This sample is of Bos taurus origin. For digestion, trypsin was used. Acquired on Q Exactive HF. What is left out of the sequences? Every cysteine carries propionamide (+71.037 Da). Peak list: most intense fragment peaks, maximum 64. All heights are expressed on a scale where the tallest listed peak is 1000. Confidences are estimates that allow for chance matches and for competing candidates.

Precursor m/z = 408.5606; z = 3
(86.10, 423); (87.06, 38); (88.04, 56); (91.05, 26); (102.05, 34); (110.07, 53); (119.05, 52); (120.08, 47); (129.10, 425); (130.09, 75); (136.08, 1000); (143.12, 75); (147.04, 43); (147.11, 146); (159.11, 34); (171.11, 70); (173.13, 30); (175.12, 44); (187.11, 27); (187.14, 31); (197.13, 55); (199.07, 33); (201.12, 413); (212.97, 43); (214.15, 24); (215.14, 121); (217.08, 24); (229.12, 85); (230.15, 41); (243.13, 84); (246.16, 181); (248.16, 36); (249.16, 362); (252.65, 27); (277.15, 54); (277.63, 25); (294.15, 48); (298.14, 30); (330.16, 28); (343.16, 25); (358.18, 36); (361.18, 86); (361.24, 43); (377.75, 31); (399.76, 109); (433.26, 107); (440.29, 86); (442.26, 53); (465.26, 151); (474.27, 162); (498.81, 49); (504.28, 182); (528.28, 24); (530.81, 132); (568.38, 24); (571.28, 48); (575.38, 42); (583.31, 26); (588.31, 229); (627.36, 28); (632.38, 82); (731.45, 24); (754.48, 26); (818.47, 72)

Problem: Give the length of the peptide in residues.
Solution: Its length is 10 residues.

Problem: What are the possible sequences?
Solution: YLESVKPLM[+15.9949]K
Confidence: 99%
Competing matches: -

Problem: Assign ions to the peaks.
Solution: imm Y 136.08, y1-H2O 129.10, imm L/I 86.10, a2 249.16, y4 504.28, y8 2+ 474.27, y8-H2O 2+ 465.26, y1 147.11, y9 2+ 530.81, LE-CO internal 215.14, y4-CH4SO 440.29, LE internal 243.13, y5 632.38, y1-NH3 130.09, y7 818.47, b2 277.15, y8-CH4SO 2+ 442.26, y9-CH4SO 2+ 498.81, y2 294.15, y2-CH4SO 230.15, PLM[+15.9949] internal 358.18, SV-CO internal 159.11, imm E 102.05, ES-H2O internal 199.07, LES internal 330.16, SV internal 187.11, y4 2+ 252.65, y7-CH4SO 754.48, ES internal 217.08, y5-CH4SO 568.38, y6 731.45

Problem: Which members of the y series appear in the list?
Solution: y1, y2, y4, y5, y6, y7, y8 and y9.

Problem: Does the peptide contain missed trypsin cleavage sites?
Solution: It has none.

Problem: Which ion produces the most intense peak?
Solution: m/z 136.08, ion imm Y, the immonium ion of tyrosine.

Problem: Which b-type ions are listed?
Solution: b2.